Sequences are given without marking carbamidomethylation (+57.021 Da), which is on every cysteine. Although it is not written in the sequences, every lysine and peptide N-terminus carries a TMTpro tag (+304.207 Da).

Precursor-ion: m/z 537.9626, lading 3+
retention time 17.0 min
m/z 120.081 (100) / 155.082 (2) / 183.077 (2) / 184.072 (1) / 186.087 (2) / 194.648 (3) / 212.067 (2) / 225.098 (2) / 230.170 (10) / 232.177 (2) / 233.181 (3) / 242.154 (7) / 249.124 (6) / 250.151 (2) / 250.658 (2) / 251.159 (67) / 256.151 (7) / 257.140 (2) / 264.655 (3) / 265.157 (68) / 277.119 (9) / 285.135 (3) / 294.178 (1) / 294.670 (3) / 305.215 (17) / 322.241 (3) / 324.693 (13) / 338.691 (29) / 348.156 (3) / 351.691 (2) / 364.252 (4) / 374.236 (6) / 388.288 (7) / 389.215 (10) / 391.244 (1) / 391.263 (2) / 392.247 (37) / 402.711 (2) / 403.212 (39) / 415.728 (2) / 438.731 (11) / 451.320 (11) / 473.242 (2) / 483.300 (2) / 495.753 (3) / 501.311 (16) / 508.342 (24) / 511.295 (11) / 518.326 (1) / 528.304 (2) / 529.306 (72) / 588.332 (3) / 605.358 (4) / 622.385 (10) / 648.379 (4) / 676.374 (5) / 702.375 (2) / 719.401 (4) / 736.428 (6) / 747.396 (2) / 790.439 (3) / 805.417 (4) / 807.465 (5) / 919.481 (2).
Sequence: SHFEANNGK - confident, 99%
Modifications: only the fixed ones
Calculated monoisotopic mass: 1610.8662 Da
Error: -0.1 ppm
Matched intensity: 75%
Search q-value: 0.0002
From protein: Leucine--tRNA ligase, cytoplasmic (Lars1, Q5PPJ6)
Position in protein: 959-967
Observed mass: 1610.866 Da
Order taken from the database: none
Assignments: immonium F = 120.081, int. AN = 186.087, int. FE-CO = 249.124, b2-H2O^2 = 256.151, int. HF-CO = 257.140, b2^2 = 265.157, int. FE = 277.119, int. HF = 285.135, whole tag = 305.215, b3^2 = 338.691, int. FEA = 348.156, a1 = 364.252, b1 = 392.247, b4^2 = 403.212, b5^2 = 438.731, y1 = 451.320, b6^2 = 495.753, a2 = 501.311, y2 = 508.342, b2-H2O = 511.295, b2 = 529.306, y3-NH3 = 605.358, y3 = 622.385, a3 = 648.379, b3 = 676.374, y4-NH3 = 719.401, y4 = 736.428, y5-NH3 = 790.439, b4 = 805.417, y5 = 807.465, y6-NH3 = 919.481

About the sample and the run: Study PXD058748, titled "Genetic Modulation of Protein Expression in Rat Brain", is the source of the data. Species sampled: Rattus norvegicus. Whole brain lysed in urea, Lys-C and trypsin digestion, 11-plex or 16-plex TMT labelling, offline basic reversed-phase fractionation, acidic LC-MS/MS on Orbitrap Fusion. Sample conditions: material: whole brain. Protein cleavage by trypsin. Measured on Orbitrap Fusion (HCD).